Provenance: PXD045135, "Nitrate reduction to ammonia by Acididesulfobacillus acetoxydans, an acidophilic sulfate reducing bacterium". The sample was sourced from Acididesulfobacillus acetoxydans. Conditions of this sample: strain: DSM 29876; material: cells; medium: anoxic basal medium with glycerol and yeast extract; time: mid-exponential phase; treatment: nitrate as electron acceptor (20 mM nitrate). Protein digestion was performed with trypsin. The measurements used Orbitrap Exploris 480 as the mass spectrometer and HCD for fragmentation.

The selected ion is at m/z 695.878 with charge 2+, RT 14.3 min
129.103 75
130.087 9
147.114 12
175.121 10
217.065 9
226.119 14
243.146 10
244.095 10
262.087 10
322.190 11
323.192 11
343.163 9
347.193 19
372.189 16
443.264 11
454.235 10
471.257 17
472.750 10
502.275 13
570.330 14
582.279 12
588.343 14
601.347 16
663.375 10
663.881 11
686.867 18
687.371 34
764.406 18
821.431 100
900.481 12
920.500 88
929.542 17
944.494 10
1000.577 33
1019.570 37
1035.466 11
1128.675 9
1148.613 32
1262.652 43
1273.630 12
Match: KNEVVGYVAQAGR 0.99
PTMs: none; Formula: C60H99N19O19; Matched intensity: 62%; Cleavages seen: 9 of 12; Taxon: Acididesulfobacillus acetoxydans; Neutral mass: 1389.741 Da; Order not fixed by the main ion series: A9-G12
Fragment ions: [(175.121, "y1 +R"), (502.275, "y5"), (601.347, "y6 +V"), (764.406, "y7 +Y"), (821.431, "y8 +G"), (920.500, "y9 +V"), (1019.570, "y10 +V"), (1148.613, "y11 +E"), (1262.652, "y12 +N"), (243.146, "b2 +KN"), (372.189, "b3 +E"), (471.257, "b4 +V"), (570.330, "b5 +V"), (226.119, "b2-17"), (454.235, "b4-17"), (443.264, "a4"), (686.867, "p-18^2"), (687.371, "p-17^2"), (244.095, "int. NE"), (343.163, "int. NEV")]